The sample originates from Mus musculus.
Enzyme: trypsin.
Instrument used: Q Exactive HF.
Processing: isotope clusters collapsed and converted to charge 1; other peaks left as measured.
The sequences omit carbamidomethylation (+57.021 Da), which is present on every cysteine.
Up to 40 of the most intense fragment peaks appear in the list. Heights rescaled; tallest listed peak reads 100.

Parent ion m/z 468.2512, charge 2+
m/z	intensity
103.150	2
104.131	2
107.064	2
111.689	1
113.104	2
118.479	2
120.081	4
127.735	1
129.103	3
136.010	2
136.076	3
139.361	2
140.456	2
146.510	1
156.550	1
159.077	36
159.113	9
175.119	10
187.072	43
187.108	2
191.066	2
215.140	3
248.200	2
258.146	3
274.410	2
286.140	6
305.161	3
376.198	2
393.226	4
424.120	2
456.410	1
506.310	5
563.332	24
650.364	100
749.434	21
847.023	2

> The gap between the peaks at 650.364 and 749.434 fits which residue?
The observed gap, 99.070, agrees with the residue mass of valine (V), 99.068.

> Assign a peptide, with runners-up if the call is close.
DAVSGLAFR 0.99

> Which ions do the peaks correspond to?
y6 at 650.36, b2 at 187.07, a2 at 159.08, y5 at 563.33, y7 at 749.43, y1 at 175.12, internal-VS-CO at 159.11, b3 at 286.14, y4 at 506.31, y3 at 393.23, immonium F at 120.08, a3 at 258.15, y2-NH3 at 305.16, y3-NH3 at 376.20, internal-VS at 187.11

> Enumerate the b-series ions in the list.
b2 and b3.

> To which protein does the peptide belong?
U3 small nucleolar RNA-interacting protein 2 (Rrp9, Q91WM3), residues 242 to 250.

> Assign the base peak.
mz=650.364; ion=y6; description=the last 6 residues (SGLAFR), charge 1+

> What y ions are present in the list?
y1, y3, y4, y5, y6 and y7.